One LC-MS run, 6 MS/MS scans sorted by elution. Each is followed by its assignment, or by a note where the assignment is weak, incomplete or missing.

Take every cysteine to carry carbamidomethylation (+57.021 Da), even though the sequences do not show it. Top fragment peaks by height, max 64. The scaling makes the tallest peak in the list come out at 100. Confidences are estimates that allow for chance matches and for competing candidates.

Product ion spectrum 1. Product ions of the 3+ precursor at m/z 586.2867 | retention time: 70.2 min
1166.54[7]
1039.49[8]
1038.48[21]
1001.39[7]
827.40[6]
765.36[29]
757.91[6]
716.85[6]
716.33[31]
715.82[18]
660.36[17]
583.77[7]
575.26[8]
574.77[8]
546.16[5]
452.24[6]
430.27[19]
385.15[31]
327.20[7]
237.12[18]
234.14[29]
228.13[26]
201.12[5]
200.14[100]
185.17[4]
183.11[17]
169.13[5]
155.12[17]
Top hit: NLVTYQTDANGQPVSK plus a sodium ion in place of a proton (+21.982 Da), site not determined
Match probability: 40%
Lower-ranked matches: another sequence or form (confidence 60%)
Peak annotations: 234.14 [y2+], 430.27 [y4+], 1038.48 [y10+], 1166.54 [y11+], 583.77 [y11++], 715.82 [y13++], 765.36 [y14++], 228.13 [b2+], 327.20 [b3+], 574.77 [y11-H2O++], 575.26 [y11-NH3++], 200.14 [a2+], 183.11 [internal-VT-H2O], 201.12 [internal-VT]

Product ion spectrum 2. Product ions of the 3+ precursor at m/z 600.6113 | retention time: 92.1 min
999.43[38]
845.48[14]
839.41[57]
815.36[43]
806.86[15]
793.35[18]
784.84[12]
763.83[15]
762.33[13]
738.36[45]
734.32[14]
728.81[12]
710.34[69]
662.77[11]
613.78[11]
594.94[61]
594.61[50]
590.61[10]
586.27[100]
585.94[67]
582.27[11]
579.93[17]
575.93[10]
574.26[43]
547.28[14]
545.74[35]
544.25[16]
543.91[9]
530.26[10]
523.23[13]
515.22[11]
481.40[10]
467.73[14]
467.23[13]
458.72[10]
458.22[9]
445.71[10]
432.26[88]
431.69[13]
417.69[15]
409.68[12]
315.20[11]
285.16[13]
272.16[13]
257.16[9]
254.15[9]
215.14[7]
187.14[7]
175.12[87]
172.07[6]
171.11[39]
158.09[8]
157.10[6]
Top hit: not identified

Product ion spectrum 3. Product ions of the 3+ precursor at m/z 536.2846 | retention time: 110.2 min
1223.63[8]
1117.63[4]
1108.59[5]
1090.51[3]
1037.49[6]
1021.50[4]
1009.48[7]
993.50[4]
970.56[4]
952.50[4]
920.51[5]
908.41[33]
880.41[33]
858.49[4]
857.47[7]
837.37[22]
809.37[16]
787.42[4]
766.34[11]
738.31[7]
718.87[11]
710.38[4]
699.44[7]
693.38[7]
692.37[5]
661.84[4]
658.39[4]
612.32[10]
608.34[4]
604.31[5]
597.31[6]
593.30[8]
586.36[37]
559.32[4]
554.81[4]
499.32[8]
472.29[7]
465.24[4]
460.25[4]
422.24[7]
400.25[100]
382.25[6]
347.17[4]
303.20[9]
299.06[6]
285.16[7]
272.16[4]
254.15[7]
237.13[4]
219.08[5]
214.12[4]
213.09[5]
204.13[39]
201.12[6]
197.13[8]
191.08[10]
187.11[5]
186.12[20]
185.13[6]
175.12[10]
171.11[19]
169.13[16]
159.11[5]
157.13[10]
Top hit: no reliable match

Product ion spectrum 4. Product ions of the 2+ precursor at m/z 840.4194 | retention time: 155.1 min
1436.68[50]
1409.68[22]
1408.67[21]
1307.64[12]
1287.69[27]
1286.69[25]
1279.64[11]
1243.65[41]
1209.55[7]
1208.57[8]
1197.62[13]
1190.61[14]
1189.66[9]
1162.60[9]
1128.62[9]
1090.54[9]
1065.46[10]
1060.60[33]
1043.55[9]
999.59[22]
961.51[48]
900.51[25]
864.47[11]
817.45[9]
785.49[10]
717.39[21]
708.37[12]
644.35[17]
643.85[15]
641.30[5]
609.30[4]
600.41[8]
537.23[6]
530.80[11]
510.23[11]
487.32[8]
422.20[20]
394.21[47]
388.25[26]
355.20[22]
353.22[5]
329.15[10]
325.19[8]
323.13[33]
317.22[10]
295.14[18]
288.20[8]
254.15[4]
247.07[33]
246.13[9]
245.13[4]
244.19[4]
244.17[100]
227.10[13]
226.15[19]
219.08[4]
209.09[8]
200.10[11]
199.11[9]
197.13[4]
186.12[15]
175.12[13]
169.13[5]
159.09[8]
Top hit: no reliable match

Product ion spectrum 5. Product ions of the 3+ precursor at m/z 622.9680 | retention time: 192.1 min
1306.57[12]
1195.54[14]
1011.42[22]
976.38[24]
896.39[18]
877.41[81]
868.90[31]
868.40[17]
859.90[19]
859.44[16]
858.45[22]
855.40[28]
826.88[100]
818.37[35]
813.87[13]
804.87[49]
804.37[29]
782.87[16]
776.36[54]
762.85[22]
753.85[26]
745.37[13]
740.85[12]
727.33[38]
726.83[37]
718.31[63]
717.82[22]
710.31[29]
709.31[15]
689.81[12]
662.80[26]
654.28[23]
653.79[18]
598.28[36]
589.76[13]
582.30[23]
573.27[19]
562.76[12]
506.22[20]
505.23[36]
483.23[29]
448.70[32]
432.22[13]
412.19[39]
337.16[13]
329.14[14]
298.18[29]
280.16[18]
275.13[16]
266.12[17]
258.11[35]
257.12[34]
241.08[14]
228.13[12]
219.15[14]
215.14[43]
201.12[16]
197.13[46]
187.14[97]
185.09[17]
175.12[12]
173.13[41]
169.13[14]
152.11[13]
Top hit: ITTVQEAIDYIVAHQQ with a calcium ion in place of two protons (+37.947 Da); the site is not settled
Match probability: 90%
Organism: Pseudomonas aeruginosa
Peak annotations: 275.13 [y2+], 412.19 [y3+], 483.23 [y4+], 582.30 [y5+], 858.45 [y7+], 1011.42 [y8+], 506.22 [y8++], 562.76 [y9++], 1195.54 [y10+], 598.28 [y10++], 662.80 [y11++], 726.83 [y12++], 776.36 [y13++], 826.88 [y14++], 877.41 [y15++], 215.14 [b2+], 257.12 [y2-H2O+], 258.11 [y2-NH3+], 589.76 [y10-NH3++], 1306.57 [y11-H2O+], 653.79 [y11-H2O++], 654.28 [y11-NH3++], 717.82 [y12-H2O++], 718.31 [y12-NH3++], 818.37 [y14-NH3++], 868.40 [y15-H2O++], 868.90 [y15-NH3++], 197.13 [b2-H2O+], 298.18 [b3-H2O+], 187.14 [a2+], 173.13 [internal-TV-CO], 201.12 [internal-TV], 228.13 [internal-VQ], 266.12 [internal-HQ], 329.14 [internal-QEA], 337.16 [internal-AHQ], 727.33 [y12++ iso1]

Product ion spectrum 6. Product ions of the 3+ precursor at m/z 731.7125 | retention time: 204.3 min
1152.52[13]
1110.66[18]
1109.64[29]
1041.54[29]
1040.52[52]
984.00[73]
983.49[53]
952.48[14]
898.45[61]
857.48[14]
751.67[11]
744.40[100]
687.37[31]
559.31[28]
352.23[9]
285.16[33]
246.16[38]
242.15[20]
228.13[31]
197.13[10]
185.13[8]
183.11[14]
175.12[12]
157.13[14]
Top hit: INGITEEIMEIALGQALEAR with a sodium ion in place of a proton (+21.982 Da); the site is not settled
Match probability: 90%
Organism: Pseudomonas aeruginosa
Peak annotations: 175.12 [y1+], 246.16 [y2+], 559.31 [y5+], 687.37 [y6+], 744.40 [y7+], 857.48 [y8+], 898.45 [y16++], 983.49 [y18++], 1040.52 [y19++], 228.13 [b2+], 285.16 [b3+], 1152.52 [b10+], 157.13 [internal-IA-CO], 185.13 [internal-IA], 242.15 [internal-ALG], 984.00 [y18++ iso1]

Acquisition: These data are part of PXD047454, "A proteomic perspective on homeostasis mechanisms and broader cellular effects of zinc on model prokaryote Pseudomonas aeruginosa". The origin of the sample is Pseudomonas aeruginosa PAO1. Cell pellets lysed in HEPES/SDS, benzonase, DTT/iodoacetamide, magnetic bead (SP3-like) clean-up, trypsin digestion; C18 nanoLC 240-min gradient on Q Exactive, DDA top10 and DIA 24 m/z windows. Sample conditions: material: cells; medium: M9 minimal medium; time: 16 h (mid-log phase). The digestion used trypsin. The peptides were measured on Q Exactive.